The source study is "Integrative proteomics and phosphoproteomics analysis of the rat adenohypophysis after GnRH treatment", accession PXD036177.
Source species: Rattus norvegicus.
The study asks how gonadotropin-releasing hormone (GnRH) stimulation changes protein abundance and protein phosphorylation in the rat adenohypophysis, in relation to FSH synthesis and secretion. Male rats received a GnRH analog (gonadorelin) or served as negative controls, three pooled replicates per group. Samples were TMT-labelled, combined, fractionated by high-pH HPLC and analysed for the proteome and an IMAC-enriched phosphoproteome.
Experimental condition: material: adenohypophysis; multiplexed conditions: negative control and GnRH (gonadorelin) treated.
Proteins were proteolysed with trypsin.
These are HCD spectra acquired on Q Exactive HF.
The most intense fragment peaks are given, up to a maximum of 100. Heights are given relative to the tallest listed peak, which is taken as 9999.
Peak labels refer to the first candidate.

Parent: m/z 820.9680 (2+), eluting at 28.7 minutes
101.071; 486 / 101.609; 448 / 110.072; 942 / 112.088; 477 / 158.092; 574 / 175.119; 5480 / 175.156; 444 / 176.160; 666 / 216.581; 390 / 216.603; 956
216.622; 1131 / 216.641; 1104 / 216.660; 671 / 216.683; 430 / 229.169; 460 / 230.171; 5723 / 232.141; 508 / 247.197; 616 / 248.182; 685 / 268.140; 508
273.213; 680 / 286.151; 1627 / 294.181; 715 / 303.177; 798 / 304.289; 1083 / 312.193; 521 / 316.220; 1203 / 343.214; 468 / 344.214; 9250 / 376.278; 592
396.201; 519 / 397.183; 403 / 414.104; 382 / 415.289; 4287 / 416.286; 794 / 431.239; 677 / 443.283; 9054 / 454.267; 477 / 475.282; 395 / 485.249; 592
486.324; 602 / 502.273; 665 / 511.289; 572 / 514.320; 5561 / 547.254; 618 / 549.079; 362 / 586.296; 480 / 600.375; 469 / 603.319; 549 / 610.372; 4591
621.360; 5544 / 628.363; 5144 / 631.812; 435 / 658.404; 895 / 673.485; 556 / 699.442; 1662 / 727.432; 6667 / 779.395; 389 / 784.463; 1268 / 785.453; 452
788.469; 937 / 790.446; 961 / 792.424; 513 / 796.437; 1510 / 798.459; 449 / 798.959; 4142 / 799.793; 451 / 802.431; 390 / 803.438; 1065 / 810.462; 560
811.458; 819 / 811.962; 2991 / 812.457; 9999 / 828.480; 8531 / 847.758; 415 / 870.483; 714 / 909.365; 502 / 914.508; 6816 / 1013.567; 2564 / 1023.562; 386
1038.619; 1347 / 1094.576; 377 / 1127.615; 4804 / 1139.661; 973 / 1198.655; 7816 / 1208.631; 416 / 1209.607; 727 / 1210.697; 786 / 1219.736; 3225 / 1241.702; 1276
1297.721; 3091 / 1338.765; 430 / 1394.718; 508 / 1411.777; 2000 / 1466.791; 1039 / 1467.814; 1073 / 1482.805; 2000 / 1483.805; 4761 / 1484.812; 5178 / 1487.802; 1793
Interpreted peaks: prec-NH3²⁺ 812.457, b(1) 344.214, b(2) 443.283, b(6) 828.480, y(11) 1198.655, y(8) 914.508, b(5) 727.432, intact tag 230.171, b(3) 514.320, y(1) 175.119, b(4) 628.363, y(10) 1127.615, a(2) 415.289, y(12) 1297.721, prec-H2O²⁺ 811.962, y(9) 1013.567, a(5) 699.442, y(2)-NH3 286.151, y(7)-NH3 796.437, b(8) 1038.619, a(1) 316.220, b(9) 1139.661, b(6)-NH3 811.458, y(2) 303.177, b(10) 1210.697, internal TPL-H2O 294.181, y(3) 431.239, y(4) 502.273, a(3) 486.324, y(4)-NH3 485.249, y(1)-NH3 158.092, internal PLTAQ 511.289, b(6)-H2O 810.462, y(5) 603.319, internal TPL 312.193, imm(Q) 101.071, y(5)-NH3 586.296, imm(R-NH3) 112.088, b(11) 1338.765
Peptide matches:
- [TMT6plex]-NVANVTPLTAQQR [firm]
Modifications: a TMT 6/10/11-plex tag on the N-terminus; Molecular formula: C67[13C]4H122N21[15N]O22; Precursor error: +0.4 ppm; Explained intensity: 64%; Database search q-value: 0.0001; Species: Rattus norvegicus; Measured neutral mass: 1639.921 Da